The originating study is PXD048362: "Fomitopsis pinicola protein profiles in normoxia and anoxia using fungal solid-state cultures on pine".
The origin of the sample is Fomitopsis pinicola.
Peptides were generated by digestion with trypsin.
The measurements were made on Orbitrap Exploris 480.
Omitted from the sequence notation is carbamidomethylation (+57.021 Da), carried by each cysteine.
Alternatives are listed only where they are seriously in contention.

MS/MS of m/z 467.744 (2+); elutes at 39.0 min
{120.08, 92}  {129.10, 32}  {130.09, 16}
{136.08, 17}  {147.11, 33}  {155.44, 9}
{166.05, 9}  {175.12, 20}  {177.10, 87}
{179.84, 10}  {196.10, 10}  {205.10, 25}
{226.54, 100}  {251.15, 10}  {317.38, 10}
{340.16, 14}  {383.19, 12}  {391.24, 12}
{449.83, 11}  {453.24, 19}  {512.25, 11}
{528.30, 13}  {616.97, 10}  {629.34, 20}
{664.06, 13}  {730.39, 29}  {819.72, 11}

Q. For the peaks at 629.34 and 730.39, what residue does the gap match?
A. It works out to 101.05, which fits threonine (T) (residue mass 101.05).

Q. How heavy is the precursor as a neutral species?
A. Multiplying (m/z − 1.00728) by 2 gives a neutral mass of 933.473 Da.

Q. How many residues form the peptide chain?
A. A total of 8 residues.

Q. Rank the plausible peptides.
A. GFTTHLMK
Probability: 0.99

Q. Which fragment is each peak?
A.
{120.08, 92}[imm(F)]  {129.10, 32}[y1-H2O+]  {130.09, 16}[y1-NH3+]
{136.08, 17}[unassigned]  {147.11, 33}[y1+]  {155.44, 9}[unassigned]
{166.05, 9}[unassigned]  {175.12, 20}[unassigned]  {177.10, 87}[a2+]
{179.84, 10}[unassigned]  {196.10, 10}[unassigned]  {205.10, 25}[b2+]
{226.54, 100}[unassigned]  {251.15, 10}[internal HL]  {317.38, 10}[unassigned]
{340.16, 14}[internal TTH]  {383.19, 12}[unassigned]  {391.24, 12}[y3+]
{449.83, 11}[unassigned]  {453.24, 19}[internal TTHL]  {512.25, 11}[unassigned]
{528.30, 13}[y4+]  {616.97, 10}[unassigned]  {629.34, 20}[y5+]
{664.06, 13}[unassigned]  {730.39, 29}[y6+]  {819.72, 11}[unassigned]

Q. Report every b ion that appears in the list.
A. b2.

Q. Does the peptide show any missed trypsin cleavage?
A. No missed cleavages.

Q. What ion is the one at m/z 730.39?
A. Ion y6+ is the peak at m/z 730.39: the last 6 residues (TTHLMK), charge 1+.

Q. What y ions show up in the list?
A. y1, y3, y4, y5 and y6.